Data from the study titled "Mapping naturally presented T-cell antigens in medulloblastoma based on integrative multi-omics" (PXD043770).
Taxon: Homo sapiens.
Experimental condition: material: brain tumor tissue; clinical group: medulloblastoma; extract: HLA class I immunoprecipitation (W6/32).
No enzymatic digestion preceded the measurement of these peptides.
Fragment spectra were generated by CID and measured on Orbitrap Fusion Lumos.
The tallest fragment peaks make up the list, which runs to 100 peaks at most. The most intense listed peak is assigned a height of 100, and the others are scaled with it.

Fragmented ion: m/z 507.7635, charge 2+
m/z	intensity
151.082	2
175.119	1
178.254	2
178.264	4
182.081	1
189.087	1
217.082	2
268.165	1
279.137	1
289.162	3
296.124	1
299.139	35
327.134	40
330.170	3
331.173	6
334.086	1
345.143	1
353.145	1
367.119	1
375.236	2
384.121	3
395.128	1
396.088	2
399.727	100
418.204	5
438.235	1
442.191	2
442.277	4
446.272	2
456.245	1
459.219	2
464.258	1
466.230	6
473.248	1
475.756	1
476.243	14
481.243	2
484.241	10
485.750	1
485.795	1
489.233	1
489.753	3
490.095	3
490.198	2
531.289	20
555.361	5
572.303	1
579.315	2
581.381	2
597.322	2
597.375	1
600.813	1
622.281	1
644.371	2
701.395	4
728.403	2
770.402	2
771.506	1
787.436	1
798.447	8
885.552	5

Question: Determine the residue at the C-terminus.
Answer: Arginine [R].

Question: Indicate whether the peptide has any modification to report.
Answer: Nope.

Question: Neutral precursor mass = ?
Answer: Multiplying (m/z − 1.00728) by 2 gives a neutral mass of 1013.512 Da.

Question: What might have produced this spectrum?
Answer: DTPGIIENR
Probability correct: 99%
Other possibilities: none close

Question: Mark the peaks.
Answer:
175.119 y1
189.087 a2
217.082 b2
268.165 int. PGI
289.162 y2
296.124 b3-18
353.145 b4-18
399.727 y7^2+
418.204 y3
456.245 a5
466.230 b5-18
484.241 b5
531.289 y4
579.315 b6-18
597.322 b6
644.371 y5
701.395 y6
798.447 y7

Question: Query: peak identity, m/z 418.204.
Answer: The peak at m/z 418.204 is y3: the last 3 residues (ENR), charge 1+.

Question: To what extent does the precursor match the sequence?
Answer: theoretical_mz=507.7644; error=-1.7 ppm.

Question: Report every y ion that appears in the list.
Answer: y1, y2, y3, y4, y5, y6 and y7.

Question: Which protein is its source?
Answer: Sarcalumenin (SRL, Q86TD4), residues 190 to 198.